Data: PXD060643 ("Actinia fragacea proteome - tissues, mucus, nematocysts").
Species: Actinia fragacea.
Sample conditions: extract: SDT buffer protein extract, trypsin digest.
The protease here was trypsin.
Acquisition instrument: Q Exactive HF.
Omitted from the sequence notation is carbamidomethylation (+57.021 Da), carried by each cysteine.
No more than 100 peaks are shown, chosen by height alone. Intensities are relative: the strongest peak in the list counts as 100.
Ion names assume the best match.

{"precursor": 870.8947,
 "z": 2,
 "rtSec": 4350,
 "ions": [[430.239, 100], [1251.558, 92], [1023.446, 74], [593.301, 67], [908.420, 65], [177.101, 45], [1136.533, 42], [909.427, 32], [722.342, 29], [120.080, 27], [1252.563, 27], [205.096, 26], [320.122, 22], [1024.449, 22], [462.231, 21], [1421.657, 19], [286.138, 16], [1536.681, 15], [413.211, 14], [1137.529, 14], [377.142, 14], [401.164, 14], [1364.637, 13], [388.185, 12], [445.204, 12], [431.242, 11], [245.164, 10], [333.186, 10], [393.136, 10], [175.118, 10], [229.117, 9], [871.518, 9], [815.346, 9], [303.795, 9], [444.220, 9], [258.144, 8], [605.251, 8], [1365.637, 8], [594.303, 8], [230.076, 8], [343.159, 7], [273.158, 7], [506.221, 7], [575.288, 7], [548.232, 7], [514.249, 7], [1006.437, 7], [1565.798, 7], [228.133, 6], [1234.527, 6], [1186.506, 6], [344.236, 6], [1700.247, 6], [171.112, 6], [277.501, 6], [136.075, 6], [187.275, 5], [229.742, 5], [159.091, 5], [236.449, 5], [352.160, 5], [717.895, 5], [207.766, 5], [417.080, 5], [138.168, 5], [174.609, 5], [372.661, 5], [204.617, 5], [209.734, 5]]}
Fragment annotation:
y_1: 175.118
y_3: 333.186
y_4: 430.239
y_5: 593.301
y_6: 722.342
y_7: 908.420
y_8: 1023.446
y_9: 1136.533
y_10: 1251.558
y_11: 1364.637
y_12: 1421.657
y_13: 1536.681
b_2: 205.096
b_3: 320.122
b_4: 377.142
b_6: 605.251
y_4-NH3: 413.211
y_5-H2O: 575.288
y_10-NH3: 1234.527
b_8-H2O: 815.346
a_2: 177.101
internal GL: 171.112
internal LD: 229.117
internal DGL: 286.138
internal DGLD: 401.164
Imm-F: 120.080
Imm-Y: 136.075
Imm-W: 159.091
y_4 isotope: 431.242
y_5 isotope: 594.303
y_7 isotope: 909.427
y_8 isotope: 1024.449
y_9 isotope: 1137.529
y_10 isotope: 1252.563
y_11 isotope: 1365.637
ID: GFDGLDLDWEYPGTR
Est. probability: 99%
Modifications: none | Theoretical neutral mass: 1739.7791 Da | Intensity explained: 78% | Cleavages seen: 12 of 14 | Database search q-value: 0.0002 | Termini: one end was not made by the enzyme